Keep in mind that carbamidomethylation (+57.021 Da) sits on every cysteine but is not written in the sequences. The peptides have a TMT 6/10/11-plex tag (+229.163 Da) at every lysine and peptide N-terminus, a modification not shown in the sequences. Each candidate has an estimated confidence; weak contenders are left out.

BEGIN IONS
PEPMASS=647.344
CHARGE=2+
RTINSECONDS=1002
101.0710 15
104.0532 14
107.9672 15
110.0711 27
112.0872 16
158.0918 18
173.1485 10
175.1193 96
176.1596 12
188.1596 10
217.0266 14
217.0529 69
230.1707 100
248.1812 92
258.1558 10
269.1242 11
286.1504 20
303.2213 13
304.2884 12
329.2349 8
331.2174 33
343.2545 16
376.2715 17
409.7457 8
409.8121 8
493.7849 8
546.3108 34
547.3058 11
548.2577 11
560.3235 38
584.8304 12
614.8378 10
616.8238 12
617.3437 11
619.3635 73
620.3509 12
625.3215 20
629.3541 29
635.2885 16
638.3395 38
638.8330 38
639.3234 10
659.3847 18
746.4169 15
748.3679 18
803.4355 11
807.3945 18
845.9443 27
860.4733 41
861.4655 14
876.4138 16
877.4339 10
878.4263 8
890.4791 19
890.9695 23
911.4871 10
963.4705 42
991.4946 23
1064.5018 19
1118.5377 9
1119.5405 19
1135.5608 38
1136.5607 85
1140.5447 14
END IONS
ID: TSQLSGGMQR, 99%
PTMs: only the fixed ones
Chemical formula: C49[13C]4H93N16[15N]O18S
Calculated monoisotopic mass: 1292.6710 Da
Backbone bonds with an ion: 9 of 9
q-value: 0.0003
Neutral mass: 1292.673 Da
Peak annotations:
* 175.1193 = y1
* 548.2577 = y5
* 635.2885 = y6
* 748.3679 = y7
* 876.4138 = y8
* 963.4705 = y9
* 331.2174 = b1
* 546.3108 = b3
* 659.3847 = b4
* 746.4169 = b5
* 803.4355 = b6
* 860.4733 = b7
* 991.4946 = b8
* 1119.5405 = b9
* 158.0918 = y1-NH3
* 286.1504 = y2-NH3
* 303.2213 = a1
* 638.3395 = precursor-H2O^2
* 638.8330 = precursor-NH3^2
* 101.0710 = immonium Q
* 104.0532 = immonium M
* 112.0872 = immonium R-NH3
* 230.1707 = intact tag

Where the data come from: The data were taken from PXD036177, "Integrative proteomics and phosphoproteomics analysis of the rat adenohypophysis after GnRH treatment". organism=Rattus norvegicus. Sample details: material: adenohypophysis; multiplexed conditions: negative control and GnRH (gonadorelin) treated. The proteins were cleaved with trypsin. MS/MS on Q Exactive HF, fragmentation by HCD.